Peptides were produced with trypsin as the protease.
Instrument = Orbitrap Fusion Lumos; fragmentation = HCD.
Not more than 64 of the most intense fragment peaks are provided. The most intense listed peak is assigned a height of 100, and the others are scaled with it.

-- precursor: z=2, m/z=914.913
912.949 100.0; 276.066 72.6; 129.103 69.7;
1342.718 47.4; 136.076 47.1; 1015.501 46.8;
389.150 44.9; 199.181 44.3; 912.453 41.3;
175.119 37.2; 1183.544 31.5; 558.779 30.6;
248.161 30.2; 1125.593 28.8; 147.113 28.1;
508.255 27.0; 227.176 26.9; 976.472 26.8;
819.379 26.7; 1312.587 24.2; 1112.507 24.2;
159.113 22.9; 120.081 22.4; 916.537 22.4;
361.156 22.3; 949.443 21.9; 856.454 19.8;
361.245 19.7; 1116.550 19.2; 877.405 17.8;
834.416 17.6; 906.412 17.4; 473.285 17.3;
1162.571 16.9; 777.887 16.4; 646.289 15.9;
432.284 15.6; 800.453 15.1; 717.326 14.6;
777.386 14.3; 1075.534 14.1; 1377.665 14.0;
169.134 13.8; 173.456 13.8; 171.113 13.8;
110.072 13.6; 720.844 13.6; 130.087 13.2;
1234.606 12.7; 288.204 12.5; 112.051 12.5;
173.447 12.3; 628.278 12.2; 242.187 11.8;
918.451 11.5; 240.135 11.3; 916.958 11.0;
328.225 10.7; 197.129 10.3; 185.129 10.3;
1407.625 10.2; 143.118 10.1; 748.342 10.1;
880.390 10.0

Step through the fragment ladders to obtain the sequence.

Since the precursor at m/z 914.913 has charge 2+, its neutral mass is 1827.811 Da.

y series (read from the C-terminus; start 19.018, water plus a proton):
y1 147.113: +128.095 = K
y2 248.161: +101.048 = T
y3 361.245: +113.084 = L/I
y4 432.284: +71.039 = A
y? 834.416: +402.132 = a gap (residues unknown)
y? 949.443: +115.027 = D
y? 1112.507: +163.064 = Y
y? 1183.544: +71.037 = A
y? 1312.587: +129.043 = E
Taking the last y ion from MH+ leaves 516.23 = a gap (residues unknown)

For the b series, read from the N-terminus and start from a proton (1.007):
b2 276.066: +275.059 = a gap that may be C(+57.02) + D (this step gives no order)
b3 389.150: +113.084 = L/I
b5 646.289: +257.139 = a gap that may be E + K, or R + T (this step gives no order)
b6 717.326: +71.037 = A
b7 880.390: +163.064 = Y

b 389.150 plus y 1312.587 differs from the neutral mass plus two protons by 128.09 = K

That gives <gap 275.059>LKEAYD<gap 402.132>ALTK; these steps do not settle the rest. L is written for L/I.

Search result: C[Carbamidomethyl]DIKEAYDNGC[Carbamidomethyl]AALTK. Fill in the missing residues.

275.059 Da is C[Carbamidomethyl]D, whose residues add up to 275.058.
402.132 Da is NGC[Carbamidomethyl]A, whose residues add up to 402.132.
Total: 1827.813 Da calculated, 1827.811 Da from the precursor.

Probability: 99%
Marked peaks:
129.103 y1-H2O
130.087 y1-NH3
136.076 imm. Y
147.113 y1
248.161 y2
276.066 b2
361.156 a3
361.245 y3
389.150 b3
432.284 y4
628.278 b5-H2O
646.289 b5
717.326 b6
720.844 y13(2+)
777.386 y14(2+)
777.887 y14(2+) isotope
834.416 y8
880.390 b7
906.412 precursor-NH3(2+)
949.443 y9
1112.507 y10
1183.544 y11
1312.587 y12